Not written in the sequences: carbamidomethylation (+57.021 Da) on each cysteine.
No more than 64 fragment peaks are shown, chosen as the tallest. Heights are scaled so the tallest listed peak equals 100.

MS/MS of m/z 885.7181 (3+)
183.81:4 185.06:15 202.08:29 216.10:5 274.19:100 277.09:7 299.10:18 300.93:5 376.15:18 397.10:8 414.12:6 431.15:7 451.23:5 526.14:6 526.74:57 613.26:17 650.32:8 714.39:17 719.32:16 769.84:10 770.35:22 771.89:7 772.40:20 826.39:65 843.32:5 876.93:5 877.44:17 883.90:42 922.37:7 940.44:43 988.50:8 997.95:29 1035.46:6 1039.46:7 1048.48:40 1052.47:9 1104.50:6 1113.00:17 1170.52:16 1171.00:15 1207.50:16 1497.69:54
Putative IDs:
1. SNNDETDIDLTNVGDIGSGCSCRR, probability 0.90
Modified residues: only the fixed ones
Chemical formula: C101H167N35O45S2
Backbone bonds with an ion: 11 of 23
Protein match: DUF4773 domain-containing protein (DPMN_181113, A0A9D4DBQ6)
Location: 80-103
Species: Dreissena polymorpha
Observed mass: 2654.132 Da
Residues whose order the peaks leave open: S1-N2, N12-D15, I16-R24
Labelled peaks:
b2-NH3: 185.06
b2: 202.08
int. TN: 216.10
b3-NH3: 299.10
b4-NH3: 414.12
b4: 431.15
y9(2+): 526.74
y13(2+): 719.32
y14(2+): 769.84
y15(2+): 826.39
y16(2+): 883.90
y8-NH3: 922.37
y17(2+): 940.44
y18(2+): 997.95
y19-H2O(2+): 1039.46
y19(2+): 1048.48
y9: 1052.47
y20-NH3(2+): 1104.50
y20(2+): 1113.00
y21(2+): 1170.52
y11-NH3: 1207.50

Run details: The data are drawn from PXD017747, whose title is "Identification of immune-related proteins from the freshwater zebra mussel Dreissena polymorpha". Species sampled: Dreissena polymorpha. Protease for the digest: trypsin. Data were collected on Q Exactive HF.